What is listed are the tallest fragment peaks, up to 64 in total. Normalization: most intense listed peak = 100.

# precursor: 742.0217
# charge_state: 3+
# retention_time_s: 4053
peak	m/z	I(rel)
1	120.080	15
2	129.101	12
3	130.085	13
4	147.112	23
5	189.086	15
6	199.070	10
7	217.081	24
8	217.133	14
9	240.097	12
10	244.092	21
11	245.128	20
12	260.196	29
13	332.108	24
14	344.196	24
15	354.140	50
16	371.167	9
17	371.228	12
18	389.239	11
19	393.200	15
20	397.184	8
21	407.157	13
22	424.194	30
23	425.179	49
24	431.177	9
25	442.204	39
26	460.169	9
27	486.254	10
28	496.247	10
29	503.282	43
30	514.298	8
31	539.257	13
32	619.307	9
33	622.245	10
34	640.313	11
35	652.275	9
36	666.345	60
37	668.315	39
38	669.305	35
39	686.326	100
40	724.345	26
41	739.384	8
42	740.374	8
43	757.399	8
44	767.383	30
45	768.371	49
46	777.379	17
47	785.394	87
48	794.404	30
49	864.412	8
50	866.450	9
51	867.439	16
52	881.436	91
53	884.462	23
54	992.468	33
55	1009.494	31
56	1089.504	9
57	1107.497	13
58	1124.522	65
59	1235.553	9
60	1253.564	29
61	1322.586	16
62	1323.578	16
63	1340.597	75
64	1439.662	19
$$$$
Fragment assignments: y1 at 147.112; y2 at 260.196; y3 at 389.239; y4 at 503.282; y5 at 666.345; y6 at 794.404; y7 at 881.436; y8 at 1009.494; y9 at 1124.522; y10 at 1253.564; y11 at 1340.597; y12 at 1439.662; b3 at 371.167; b4 at 442.204; b5 at 539.257; b6 at 686.326; b7 at 785.394; b8 at 884.462; y1-H2O at 129.101; y1-NH3 at 130.085; y3-H2O at 371.228; y4-NH3 at 486.254; y6-NH3 at 777.379; y7-NH3 at 864.412; y8-NH3 at 992.468; y8-H2O++ at 496.247; y9-NH3 at 1107.497; y10-H2O at 1235.553; y11-H2O at 1322.586; y11-NH3 at 1323.578; b2-NH3 at 240.097; b3-NH3 at 354.140; b4-H2O at 424.194; b4-NH3 at 425.179; b6-H2O at 668.315; b6-NH3 at 669.305; b7-H2O at 767.383; b7-NH3 at 768.371; b8-H2O at 866.450; b8-NH3 at 867.439; a7 at 757.399; int. SE-CO at 189.086; int. SE-H2O at 199.070; int. SE at 217.081; int. PF-CO at 217.133; int. DQ at 244.092; int. PF at 245.128; int. SED at 332.108; int. PFV at 344.196; int. YNE at 407.157; int. VSED at 431.177; int. SEDQ at 460.169; imm F at 120.080
Putative peptide: QQNAPFVVSEDQSQYNELK (99%)
Molecular formula: C96H146N26O35; Calculated monoisotopic mass: 2223.0444 Da; Precursor error: -0.5 ppm; Intensity explained: 92%; Cleavages seen: 16 of 18; Protein: Transmembrane protein (KIW84_053393, A0A9D4WT45); Protein's organism: Pisum sativum; Measured neutral mass: 2223.043 Da; Order not shown by the fragments: Q1-N3

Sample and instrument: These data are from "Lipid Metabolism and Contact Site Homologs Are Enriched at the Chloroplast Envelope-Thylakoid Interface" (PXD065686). The sample derives from Lathyrus oleraceus. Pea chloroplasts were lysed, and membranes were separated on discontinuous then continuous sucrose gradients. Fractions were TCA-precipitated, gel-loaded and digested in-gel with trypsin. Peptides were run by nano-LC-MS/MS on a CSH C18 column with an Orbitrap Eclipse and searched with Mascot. The sample: material: chloroplast membrane fraction; extract: sucrose gradient membrane fraction, in-gel tryptic digest. The protease used was trypsin. Instrument of acquisition: Orbitrap Eclipse.